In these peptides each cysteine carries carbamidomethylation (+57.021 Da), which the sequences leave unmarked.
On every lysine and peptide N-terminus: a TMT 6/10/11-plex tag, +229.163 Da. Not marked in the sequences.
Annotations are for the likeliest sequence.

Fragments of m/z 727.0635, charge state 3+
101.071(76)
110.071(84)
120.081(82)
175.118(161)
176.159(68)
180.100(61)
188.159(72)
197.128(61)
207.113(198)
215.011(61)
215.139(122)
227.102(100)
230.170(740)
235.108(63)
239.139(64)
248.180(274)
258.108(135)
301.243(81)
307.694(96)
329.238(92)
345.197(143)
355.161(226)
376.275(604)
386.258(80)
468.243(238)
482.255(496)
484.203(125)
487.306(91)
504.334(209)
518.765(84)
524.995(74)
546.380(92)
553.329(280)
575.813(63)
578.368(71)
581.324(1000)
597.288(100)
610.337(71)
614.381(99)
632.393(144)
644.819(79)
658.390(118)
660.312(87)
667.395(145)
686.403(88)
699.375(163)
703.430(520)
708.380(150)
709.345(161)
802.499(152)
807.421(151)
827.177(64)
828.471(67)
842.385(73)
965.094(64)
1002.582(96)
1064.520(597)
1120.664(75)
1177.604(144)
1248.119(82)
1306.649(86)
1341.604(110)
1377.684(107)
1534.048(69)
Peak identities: 101.071 is imm Q; 110.071 is imm H; 197.128 is int VP; 227.102 is int PE; 230.170 is whole tag; 258.108 is int EQ; 345.197 is b1; 355.161 is int PEQ; 376.275 is y1; 468.243 is b6^2; 482.255 is b2; 484.203 is int PEQE; 487.306 is y2-NH3; 504.334 is y2; 553.329 is a3; 581.324 is b3; 597.288 is int PEQEL; 614.381 is y3-H2O; 632.393 is y3; 644.819 is b9-H2O^2; 686.403 is y4-NH3; 703.430 is y4; 802.499 is y5; 807.421 is b5; 1002.582 is y7; 1064.520 is b7; 1177.604 is b8; 1306.649 is b9; 1377.684 is b10
Possible identities:
- N(deam)HVPEQELEAVAQQK: 0.99
Modified residues: deamidation on N1
Formula: C89[13C]8H157N23[15N]2O31
Monoisotopic mass: 2178.1686 Da
Precursor error: +0.0 ppm
Cleavages seen: 13 of 14
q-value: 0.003
Taxon: Mus musculus
Stretches of unproven order: P4-E5

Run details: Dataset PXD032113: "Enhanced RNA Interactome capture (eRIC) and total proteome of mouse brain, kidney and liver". Sampled organism(s): Mus musculus. Conditions of this sample: strain: C57BL/6J; genotype: wild type. Proteins were subjected to digestion with trypsin. Run on Orbitrap Fusion Lumos.